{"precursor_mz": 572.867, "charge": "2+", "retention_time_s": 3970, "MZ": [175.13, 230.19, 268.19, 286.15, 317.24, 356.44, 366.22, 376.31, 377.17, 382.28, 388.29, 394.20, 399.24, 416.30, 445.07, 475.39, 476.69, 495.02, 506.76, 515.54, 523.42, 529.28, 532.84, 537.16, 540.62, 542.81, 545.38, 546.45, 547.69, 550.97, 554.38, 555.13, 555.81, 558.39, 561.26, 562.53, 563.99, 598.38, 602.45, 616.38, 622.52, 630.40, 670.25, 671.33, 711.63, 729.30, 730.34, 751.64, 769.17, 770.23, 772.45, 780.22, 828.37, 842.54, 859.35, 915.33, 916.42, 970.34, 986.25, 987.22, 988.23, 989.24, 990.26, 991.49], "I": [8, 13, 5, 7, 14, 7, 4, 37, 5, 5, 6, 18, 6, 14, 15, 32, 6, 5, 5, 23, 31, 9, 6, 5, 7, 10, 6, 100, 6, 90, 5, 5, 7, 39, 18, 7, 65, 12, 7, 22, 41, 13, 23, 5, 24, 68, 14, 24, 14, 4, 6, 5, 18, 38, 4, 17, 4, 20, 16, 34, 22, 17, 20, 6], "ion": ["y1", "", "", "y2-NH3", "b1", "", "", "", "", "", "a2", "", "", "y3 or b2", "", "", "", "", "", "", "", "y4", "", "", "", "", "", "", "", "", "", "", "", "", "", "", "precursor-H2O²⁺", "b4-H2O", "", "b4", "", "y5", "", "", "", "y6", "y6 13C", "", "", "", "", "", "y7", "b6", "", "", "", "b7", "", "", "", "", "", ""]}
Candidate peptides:
1. (tmt)-SVVTLLQR | almost certain
Protein: Bifunctional peptidase and arginyl-hydroxylase JMJD5 (KDM8, Q8N371) | Position in protein: 44-51 | Taxon: Homo sapiens | Neutral mass: 1143.719 Da | Residues whose order the peaks leave open: none

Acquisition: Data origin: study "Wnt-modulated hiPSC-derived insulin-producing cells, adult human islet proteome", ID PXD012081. The sample is from Homo sapiens. The digest was prepared with trypsin. The instrument was Orbitrap Fusion, and the fragmentation method was CID. The fragment scans are low resolution (about ±0.5 m/z).